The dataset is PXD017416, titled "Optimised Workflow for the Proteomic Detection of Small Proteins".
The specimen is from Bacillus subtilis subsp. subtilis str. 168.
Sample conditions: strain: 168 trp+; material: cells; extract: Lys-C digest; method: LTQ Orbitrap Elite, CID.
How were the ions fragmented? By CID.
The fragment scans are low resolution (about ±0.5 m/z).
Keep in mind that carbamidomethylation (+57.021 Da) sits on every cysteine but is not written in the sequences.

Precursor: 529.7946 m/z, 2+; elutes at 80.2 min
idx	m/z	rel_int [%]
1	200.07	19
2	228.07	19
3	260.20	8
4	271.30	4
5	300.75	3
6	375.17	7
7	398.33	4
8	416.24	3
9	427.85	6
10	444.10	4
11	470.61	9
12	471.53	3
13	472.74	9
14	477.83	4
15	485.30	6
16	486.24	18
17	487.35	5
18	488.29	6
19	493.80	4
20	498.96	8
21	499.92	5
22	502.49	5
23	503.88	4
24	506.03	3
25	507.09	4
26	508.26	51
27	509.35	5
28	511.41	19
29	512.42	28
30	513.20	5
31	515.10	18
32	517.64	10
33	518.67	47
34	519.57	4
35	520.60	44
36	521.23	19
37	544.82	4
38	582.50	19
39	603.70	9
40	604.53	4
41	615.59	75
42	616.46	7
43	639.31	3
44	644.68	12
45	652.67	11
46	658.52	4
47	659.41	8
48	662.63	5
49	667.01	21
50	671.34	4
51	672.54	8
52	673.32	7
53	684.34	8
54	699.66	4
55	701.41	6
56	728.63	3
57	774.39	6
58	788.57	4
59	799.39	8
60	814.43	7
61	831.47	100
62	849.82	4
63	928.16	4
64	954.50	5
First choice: NLGDK(+43.01)LDLK, probability 0.85 or anything else, probability 0.15
Modifications: carbamylation on K5 | Molecular formula: C45H79N13O16 | Mass error: -2.0 ppm | Bond coverage: 7 of 8 | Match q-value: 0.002 | From protein: SPbeta prophage-derived uncharacterized lipoprotein YonS (yonS, O31942) | Residues: 190-198 | Organism: Bacillus subtilis
Peak assignments:
200.07  a2
228.07  b2
260.20  y2
375.17  y3
416.24  y7++
472.74  y8++
488.29  y4
520.60  p-H2O++
659.41  y5
684.34  b6
774.39  y6
799.39  b7
814.43  y7-NH3
831.47  y7